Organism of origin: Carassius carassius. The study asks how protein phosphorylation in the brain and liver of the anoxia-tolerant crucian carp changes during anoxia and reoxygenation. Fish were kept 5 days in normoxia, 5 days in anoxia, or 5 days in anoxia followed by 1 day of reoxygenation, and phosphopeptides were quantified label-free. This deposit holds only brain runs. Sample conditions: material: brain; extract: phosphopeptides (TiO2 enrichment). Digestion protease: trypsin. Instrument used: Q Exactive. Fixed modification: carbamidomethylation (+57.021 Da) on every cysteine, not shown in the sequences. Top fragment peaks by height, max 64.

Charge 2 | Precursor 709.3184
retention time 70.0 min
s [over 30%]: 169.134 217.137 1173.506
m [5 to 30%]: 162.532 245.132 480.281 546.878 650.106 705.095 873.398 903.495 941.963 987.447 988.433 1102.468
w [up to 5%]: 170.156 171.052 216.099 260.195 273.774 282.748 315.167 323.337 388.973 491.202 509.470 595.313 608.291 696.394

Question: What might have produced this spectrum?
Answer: LMADNYDDGYLK
Assignment confidence: secure, 99%

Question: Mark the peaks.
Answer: a2 at 217.137, b2 at 245.132, y2 at 260.195, y4 at 480.281, y5 at 595.313, y7 at 873.398, y8 at 987.447, y9 at 1102.468, y10 at 1173.506

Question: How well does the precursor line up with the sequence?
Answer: Calculation gives m/z 709.3188, hence an error of -0.6 ppm.

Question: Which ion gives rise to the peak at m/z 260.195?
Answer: Peak m/z 260.195 -> y2: the last 2 residues (LK), charge 1+.

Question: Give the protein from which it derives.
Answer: ELKS/Rab6-interacting/CAST family member 1a isoform X1 (erc1a, A0A6P6JDB9, Carassius auratus), residues 936 to 947; number of other genes with the same peptide: 1.

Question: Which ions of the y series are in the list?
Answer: y2, y4, y5, y7, y8, y9 and y10.